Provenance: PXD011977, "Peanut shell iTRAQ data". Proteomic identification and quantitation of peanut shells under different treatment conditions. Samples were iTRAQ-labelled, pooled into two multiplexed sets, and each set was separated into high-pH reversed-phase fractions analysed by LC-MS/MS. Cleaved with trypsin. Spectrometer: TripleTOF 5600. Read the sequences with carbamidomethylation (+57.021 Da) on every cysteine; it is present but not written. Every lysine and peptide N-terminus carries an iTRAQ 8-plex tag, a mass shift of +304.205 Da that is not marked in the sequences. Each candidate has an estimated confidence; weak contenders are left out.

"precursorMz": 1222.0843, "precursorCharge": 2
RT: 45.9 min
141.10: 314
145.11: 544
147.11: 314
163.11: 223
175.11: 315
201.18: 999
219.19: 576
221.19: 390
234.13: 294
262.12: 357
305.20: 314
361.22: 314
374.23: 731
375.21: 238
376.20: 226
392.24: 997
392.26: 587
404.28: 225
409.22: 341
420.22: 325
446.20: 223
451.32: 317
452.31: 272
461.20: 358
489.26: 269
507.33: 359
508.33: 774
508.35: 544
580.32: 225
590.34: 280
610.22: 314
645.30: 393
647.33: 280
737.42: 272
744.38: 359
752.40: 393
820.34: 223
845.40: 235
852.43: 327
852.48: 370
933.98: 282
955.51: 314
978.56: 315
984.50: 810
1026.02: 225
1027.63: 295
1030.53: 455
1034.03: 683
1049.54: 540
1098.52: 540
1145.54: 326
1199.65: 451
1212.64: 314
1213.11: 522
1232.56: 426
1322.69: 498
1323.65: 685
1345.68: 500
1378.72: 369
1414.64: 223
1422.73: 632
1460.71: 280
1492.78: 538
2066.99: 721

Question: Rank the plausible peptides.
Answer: SPTFDMDLSDFMEDGK
Probability correct: 0.99

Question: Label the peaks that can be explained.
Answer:
* 508.35 = y2
* 1098.52 = b7
* 1213.11 = parent-H2O++
* 1345.68 = y9
* 1030.53 = y6
* 1232.56 = y8
* 752.40 = y4
* 852.43 = b5
* 1145.54 = y7
* 451.32 = y1
* 590.34 = b3
* 1460.71 = y10
* 737.42 = b4

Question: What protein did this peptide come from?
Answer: L-arabinokinase (Ahy_B06g085414, A0A444YUF6), residues 582 to 597 (other genes whose proteins hold it: 2).

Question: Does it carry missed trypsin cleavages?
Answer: Zero.

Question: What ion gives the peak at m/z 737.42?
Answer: The peak at m/z 737.42 is b4: the first 4 residues (SPTF), charge 1+.

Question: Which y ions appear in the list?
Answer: y1, y2, y4, y6, y7, y8, y9 and y10.